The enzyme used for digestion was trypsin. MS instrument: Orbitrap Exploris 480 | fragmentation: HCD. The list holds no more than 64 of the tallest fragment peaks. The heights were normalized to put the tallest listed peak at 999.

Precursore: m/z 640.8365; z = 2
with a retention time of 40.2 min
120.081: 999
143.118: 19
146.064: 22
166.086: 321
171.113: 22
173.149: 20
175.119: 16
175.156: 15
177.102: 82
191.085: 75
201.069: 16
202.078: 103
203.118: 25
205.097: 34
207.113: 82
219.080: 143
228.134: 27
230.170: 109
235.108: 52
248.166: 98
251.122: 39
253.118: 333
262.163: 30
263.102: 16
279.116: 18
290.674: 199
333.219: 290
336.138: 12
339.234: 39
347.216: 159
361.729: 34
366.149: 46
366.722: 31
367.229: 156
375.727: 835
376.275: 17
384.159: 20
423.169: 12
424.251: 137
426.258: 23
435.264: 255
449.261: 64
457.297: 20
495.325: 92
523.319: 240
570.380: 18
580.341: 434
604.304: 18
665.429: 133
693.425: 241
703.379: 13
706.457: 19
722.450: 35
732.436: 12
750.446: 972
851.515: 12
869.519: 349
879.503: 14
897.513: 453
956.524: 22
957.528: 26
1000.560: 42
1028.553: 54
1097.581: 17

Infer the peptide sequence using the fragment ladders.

Taking the precursor at m/z 640.8365 with its charge of 2+, we get a neutral mass of 1279.658 Da.

y ladder (C-terminus first), start = water + proton (19.018):
y1 166.086: +147.068 = F
y2 253.118: +87.032 = S
y3 384.159: +131.041 = M
How far from the last y ion to MH+? 896.51 = a gap of unknown composition

The b series goes from the N-terminus, and its starting value is a proton (1.007):
b1 367.229: +366.222 = H with the terminal +229.16
b2 424.251: +57.022 = G
b3 523.319: +99.068 = V
b4 580.341: +57.022 = G
b5 693.425: +113.084 = L/I
b6 750.446: +57.021 = G
b7 897.513: +147.067 = F
b8 1028.553: +131.040 = M
Last b ion to MH+ minus water: 234.10 = a gap, perhaps A + Y, or F + S, or H + P

The spectrum matches [+229.1629]-HGVGLGFMSF, whose calculated mass is 1279.659 Da. These steps cannot tell L from I.

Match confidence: near certain, 99%
Ion assignments: 166.09 = y1; 253.12 = y2; 384.16 = y3; 367.23 = b1; 424.25 = b2; 523.32 = b3; 580.34 = b4; 693.43 = b5; 347.22 = b5^2+; 750.45 = b6; 375.73 = b6^2+; 897.51 = b7; 449.26 = b7^2+; 1028.55 = b8; 235.11 = y2-18; 366.15 = y3-18; 732.44 = b6-18; 366.72 = b6-18^2+; 879.50 = b7-18; 1097.58 = b9-18; 339.23 = a1; 495.33 = a3; 665.43 = a5; 722.45 = a6; 869.52 = a7; 1000.56 = a8; 143.12 = GL-28 internal; 171.11 = GL internal; 177.10 = GF-28 internal; 191.09 = MS-28 internal; 201.07 = MS-18 internal; 205.10 = GF internal; 219.08 = MS internal; 228.13 = GLG internal; 251.12 = FM-28 internal; 279.12 = FM internal; 336.14 = GFM internal; 423.17 = GFMS internal; 120.08 = F immonium; 230.17 = whole tag